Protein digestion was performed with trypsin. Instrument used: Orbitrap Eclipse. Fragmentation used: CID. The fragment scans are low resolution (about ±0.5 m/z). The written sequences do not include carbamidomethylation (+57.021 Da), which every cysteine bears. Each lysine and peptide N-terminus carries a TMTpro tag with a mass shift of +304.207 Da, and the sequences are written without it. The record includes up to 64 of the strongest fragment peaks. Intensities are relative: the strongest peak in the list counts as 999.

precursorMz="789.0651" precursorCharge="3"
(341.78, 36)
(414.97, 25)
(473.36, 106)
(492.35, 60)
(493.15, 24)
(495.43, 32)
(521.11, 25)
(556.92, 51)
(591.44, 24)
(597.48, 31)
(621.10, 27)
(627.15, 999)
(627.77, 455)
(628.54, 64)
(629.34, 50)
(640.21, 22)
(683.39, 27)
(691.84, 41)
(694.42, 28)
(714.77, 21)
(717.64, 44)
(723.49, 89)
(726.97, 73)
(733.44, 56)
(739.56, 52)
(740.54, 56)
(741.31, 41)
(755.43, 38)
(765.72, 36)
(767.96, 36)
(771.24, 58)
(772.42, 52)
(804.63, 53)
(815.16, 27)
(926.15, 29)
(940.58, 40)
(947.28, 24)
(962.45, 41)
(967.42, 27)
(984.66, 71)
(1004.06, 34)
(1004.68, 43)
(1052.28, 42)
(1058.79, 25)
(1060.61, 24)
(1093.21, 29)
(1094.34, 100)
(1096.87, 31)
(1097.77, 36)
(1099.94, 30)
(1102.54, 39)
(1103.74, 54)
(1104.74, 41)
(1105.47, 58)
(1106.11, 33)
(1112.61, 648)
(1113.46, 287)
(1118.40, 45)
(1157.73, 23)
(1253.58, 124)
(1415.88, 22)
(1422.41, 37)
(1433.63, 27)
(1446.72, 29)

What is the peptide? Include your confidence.
HREEGAPGDPGAGLEDNLAR (0.99)

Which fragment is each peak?
- 473.36: y4
- 1112.61: y11
- 556.92: y11(2+)
- 726.97: y15(2+)
- 755.43: y16(2+)
- 984.66: b6
- 1253.58: b9
- 627.15: b9(2+)
- 1004.06: b17(2+)
- 1060.61: b18(2+)
- 940.58: y9-H2O
- 1113.46: y11 isotope

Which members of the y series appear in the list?
y4, y11, y15 and y16.

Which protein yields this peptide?
Mannosyl-oligosaccharide 1,2-alpha-mannosidase IA (Man1a1, P45700), residues 106 to 125; it is shared, with other genes numbering 1.

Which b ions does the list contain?
b6, b9, b17 and b18.